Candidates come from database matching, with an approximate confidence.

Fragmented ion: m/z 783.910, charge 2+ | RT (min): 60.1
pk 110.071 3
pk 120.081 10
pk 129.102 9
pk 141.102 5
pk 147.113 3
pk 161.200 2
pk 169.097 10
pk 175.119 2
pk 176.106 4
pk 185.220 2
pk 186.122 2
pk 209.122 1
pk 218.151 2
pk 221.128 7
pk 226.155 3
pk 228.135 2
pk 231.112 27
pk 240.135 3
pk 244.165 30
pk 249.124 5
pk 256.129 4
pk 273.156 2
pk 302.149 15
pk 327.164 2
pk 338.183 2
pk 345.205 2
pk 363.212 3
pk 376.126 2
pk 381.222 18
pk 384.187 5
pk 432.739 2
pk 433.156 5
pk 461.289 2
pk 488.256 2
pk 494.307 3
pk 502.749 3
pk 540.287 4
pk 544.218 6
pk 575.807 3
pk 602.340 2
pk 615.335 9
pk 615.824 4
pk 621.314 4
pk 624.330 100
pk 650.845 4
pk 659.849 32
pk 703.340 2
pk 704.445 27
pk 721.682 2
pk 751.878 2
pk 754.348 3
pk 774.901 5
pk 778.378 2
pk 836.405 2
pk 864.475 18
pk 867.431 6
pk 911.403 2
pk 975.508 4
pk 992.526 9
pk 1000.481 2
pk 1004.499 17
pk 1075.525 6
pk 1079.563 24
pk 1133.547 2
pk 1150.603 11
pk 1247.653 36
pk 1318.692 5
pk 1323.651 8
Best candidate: FTAPASQC(+57.02)PIIHPK
Estimated probability: 99%
Formula: C71H111N19O19S | Calculated monoisotopic mass: 1565.8024 Da | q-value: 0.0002
What each peak is: 110.071: imm H | 120.081: imm F | 129.102: y1-H2O | 141.102: int. AP-CO | 147.113: y1 | 169.097: int. AP | 221.128: a2 | 226.155: y2-H2O | 231.112: b2-H2O | 240.135: int. APA | 244.165: y2 | 249.124: b2 | 256.129: int. PAS | 302.149: b3-H2O | 327.164: int. APAS | 363.212: y3-H2O | 376.126: int. SQC(+57.02) | 381.222: y3 | 384.187: int. PASQ | 432.739: y7++ | 461.289: int. PIIH | 494.307: y4 | 540.287: y9++ | 544.218: int. PASQC(+57.02) | 575.807: y10++ | 615.824: y11-NH3++ | 624.330: y11++ | 650.845: y12-H2O++ | 659.849: y12++ | 703.340: b7 | 704.445: y6 | 774.901: precursor-H2O++ | 864.475: y7 | 975.508: y8-NH3 | 992.526: y8 | 1079.563: y9 | 1150.603: y10 | 1247.653: y11 | 1318.692: y12 | 1323.651: b12

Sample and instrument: Proteins were cut into peptides with trypsin. Precursors were fragmented using HCD; instrument: Q Exactive HF.